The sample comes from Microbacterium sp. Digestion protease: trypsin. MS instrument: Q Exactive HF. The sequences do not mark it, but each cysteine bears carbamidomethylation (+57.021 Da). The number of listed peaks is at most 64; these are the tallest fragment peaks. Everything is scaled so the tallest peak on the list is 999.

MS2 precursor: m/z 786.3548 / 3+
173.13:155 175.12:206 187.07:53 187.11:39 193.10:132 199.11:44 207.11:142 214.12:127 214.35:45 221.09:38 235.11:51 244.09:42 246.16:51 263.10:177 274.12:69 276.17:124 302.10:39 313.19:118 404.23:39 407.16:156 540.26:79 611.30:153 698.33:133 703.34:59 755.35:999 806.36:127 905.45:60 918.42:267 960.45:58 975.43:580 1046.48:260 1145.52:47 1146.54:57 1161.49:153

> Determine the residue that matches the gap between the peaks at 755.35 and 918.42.
The difference is 163.07, which corresponds to tyrosine (Y), residue mass 163.06.

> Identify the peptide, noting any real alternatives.
FKQTDADVGSFDAGYGSAYMAR
P(correct): 0.99

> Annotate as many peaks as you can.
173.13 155 ?
175.12 206 y1
187.07 53 int. DA
187.11 39 ?
193.10 132 int. GY-CO
199.11 44 ?
207.11 142 int. SF-CO
214.12 127 ?
214.35 45 ?
221.09 38 int. GY
235.11 51 int. SF
244.09 42 int. DAG
246.16 51 y2
263.10 177 int. FD
274.12 69 ?
276.17 124 b2
302.10 39 int. DAD
313.19 118 ?
404.23 39 b3
407.16 156 int. GSFD
540.26 79 y4
611.30 153 y5
698.33 133 y6
703.34 59 ?
755.35 999 y7
806.36 127 b7
905.45 60 b8
918.42 267 y8
960.45 58 ?
975.43 580 y9
1046.48 260 y10
1145.52 47 ?
1146.54 57 ?
1161.49 153 y11

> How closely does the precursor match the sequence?
Expected m/z 786.3549; deviation -0.2 ppm.